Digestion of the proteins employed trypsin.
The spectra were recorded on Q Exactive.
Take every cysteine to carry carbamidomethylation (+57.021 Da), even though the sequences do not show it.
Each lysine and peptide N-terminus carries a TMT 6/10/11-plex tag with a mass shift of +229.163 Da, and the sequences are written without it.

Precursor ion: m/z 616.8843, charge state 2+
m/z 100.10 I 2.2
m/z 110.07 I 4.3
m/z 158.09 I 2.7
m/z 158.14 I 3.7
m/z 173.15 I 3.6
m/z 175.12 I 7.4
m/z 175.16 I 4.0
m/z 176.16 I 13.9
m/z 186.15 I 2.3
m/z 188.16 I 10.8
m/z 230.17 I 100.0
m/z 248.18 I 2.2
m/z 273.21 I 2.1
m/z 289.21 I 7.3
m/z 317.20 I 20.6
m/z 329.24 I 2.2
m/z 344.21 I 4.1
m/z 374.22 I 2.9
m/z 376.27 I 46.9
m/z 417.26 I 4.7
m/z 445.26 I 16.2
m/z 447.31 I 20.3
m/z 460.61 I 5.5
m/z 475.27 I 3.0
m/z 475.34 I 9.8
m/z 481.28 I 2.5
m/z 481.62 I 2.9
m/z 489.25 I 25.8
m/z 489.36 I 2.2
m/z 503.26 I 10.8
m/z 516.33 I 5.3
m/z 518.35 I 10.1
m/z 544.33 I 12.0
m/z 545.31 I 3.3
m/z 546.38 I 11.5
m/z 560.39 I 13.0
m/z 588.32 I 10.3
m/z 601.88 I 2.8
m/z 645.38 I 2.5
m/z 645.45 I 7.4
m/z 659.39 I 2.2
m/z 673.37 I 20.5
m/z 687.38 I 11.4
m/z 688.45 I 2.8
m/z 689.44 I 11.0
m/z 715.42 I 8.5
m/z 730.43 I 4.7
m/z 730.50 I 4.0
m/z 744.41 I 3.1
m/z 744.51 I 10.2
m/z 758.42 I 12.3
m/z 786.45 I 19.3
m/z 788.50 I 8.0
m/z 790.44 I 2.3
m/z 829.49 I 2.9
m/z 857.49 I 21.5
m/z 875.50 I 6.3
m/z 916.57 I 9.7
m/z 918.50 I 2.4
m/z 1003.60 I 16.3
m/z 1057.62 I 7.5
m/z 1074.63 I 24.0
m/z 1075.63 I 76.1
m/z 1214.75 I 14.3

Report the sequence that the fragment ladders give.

Precursor record: m/z 616.8843 | charge 2+ | neutral mass 1231.754 Da.

Starting from water plus a proton (19.018), the y series reads from the C-terminus:
y1 376.27: +357.25 = K(+229.16)
y2 475.34: +99.07 = V
y3 546.38: +71.04 = A
y4 645.45: +99.07 = V
y5 744.51: +99.06 = V
y7 916.57: +172.06 = a gap that could be D + G
Going from the last y ion to the whole peptide (MH+): 316.19 = S with the terminal +229.16

Beginning at a proton (1.007), read the b ions from the N-terminus:
b1 317.20: +316.19 = S with the terminal +229.16
b2 374.22: +57.02 = G
b3 489.25: +115.03 = D
b4 588.32: +99.07 = V
b5 687.38: +99.06 = V
b6 758.42: +71.04 = A
b7 857.49: +99.07 = V
Gap between the last b ion and the whole peptide (MH+, less water): 357.26 = K(+229.16)

The peptide that matches is SGDVVAVK, with a calculated mass of 1231.754 Da.

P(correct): 99%
What each peak is: y1 at 376.27; y2 at 475.34; y3 at 546.38; y4 at 645.45; y5 at 744.51; y7 at 916.57; b1 at 317.20; b2 at 374.22; b3 at 489.25; b4 at 588.32; b5 at 687.38; b6 at 758.42; b7 at 857.49; a1 at 289.21; a5 at 659.39; a6 at 730.43; a7 at 829.49; whole tag at 230.17